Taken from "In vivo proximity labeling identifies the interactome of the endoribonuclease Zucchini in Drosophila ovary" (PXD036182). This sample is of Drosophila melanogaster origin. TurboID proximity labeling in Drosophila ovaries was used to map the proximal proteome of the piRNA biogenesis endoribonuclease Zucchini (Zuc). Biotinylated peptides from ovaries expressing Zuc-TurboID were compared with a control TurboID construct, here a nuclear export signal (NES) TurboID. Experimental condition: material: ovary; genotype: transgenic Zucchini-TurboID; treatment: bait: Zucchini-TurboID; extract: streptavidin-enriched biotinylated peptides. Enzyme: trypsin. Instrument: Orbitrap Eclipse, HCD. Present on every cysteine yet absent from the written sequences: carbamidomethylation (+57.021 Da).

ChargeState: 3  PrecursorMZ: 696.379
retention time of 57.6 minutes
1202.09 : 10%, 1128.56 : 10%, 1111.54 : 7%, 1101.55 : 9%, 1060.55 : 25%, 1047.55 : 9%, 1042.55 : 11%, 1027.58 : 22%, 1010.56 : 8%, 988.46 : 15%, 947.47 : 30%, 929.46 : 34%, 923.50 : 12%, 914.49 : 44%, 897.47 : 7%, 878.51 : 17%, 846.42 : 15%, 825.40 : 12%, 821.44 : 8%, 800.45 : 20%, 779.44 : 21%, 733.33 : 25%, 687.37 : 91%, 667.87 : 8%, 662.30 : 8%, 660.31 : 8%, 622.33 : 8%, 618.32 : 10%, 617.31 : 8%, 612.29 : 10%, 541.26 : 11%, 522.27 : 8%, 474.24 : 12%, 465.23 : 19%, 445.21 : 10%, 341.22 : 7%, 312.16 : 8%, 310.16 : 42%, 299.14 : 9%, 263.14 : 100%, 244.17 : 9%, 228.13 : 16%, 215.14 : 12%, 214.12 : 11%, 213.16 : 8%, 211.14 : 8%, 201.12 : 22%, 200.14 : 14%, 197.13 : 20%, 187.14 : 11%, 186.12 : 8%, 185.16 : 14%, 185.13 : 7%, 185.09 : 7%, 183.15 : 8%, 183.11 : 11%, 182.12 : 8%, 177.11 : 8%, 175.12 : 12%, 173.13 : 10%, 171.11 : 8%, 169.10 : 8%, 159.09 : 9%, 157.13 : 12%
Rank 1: KCPFEAITIINLPSNLEK
P(correct): 90%
PTMs: only the fixed ones
Chemical formula: C94H155N23O28S
Bond coverage: 8 of 17
Protein: Protein Pixie (pix, Q9VSS1)
Position in protein: 72-89
Species: Drosophila melanogaster
Precursor neutral mass: 2086.115 Da
Order not fixed by the main ion series: K1-E5, P13-K18
Peaks accounted for:
| m/z | ion |
|---|---|
| 299.14 | internal-PSN |
| 341.22 | internal-IIN |
| 445.21 | internal-PFEA |
| 465.23 | b(8)-H2O++ |
| 474.24 | b(8)++ |
| 541.26 | internal-PSNLE |
| 662.30 | b(5) |
| 687.37 | y(6) |
| 733.33 | b(6) |
| 800.45 | y(7) |
| 846.42 | b(7) |
| 897.47 | y(8)-NH3 |
| 914.49 | y(8) |
| 929.46 | b(8)-H2O |
| 947.47 | b(8) |
| 1010.56 | y(9)-NH3 |
| 1027.58 | y(9) |
| 1042.55 | b(9)-H2O |
| 1060.55 | b(9) |